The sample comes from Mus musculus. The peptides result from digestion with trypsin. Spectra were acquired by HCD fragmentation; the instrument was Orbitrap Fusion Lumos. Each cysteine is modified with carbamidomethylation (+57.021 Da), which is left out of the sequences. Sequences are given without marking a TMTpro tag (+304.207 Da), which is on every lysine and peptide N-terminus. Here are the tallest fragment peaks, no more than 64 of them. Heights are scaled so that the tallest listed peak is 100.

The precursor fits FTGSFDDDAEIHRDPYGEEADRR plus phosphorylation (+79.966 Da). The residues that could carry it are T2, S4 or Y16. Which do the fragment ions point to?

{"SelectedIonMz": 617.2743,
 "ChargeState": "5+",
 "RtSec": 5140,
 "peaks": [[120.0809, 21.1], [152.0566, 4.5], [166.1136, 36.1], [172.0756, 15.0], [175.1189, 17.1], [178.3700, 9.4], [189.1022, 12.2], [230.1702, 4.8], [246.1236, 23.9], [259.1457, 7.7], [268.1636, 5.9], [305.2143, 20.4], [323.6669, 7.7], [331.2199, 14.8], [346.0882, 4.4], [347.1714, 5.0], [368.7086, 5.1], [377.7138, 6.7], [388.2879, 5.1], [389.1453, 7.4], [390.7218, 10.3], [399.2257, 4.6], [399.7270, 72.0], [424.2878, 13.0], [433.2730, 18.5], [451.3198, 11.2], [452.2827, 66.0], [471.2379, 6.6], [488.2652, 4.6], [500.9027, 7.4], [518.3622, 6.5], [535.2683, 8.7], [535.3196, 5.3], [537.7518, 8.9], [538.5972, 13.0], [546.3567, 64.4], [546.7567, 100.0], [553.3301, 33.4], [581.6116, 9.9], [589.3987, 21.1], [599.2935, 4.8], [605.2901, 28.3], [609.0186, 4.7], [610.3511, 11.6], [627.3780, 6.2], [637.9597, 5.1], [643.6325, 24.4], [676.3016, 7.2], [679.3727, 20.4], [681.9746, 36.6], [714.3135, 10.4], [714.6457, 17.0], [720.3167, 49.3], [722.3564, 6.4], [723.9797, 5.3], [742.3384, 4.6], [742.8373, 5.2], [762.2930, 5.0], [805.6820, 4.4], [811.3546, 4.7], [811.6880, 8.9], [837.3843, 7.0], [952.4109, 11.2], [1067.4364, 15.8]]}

The site is S4: FTGS(+79.97)FDDDAEIHRDPYGEEADRR. Judged by b2 at 553.3301 and b3 at 610.3511, the fit is to S4 and not to T2. Judged by y9++ at 546.7567, y17+++ at 681.9746 and y18+++ at 720.3167, the fit is to S4 and not to Y16.

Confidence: 99%
Fragment assignments: imm F (120.0809); y2++ (166.1136); y1 (175.1189); y4++ (259.1457); intact tag (305.2143); y5++ (323.6669); y2 (331.2199); internal DDD (346.0882); a1 (424.2878); b1 (452.2827); y12+++ (500.9027); b2-H2O (535.3196); y9-H2O++ (537.7518); y13+++ (538.5972); y9++ (546.7567); b2 (553.3301); y14+++ (581.6116); y15+++ (605.2901); b3 (610.3511); y16+++ (643.6325); b4-H3PO4 (679.3727); y17+++ (681.9746); y18+++ (720.3167); y12-NH3++ (742.3384); y12-NH3++ isotope (742.8373)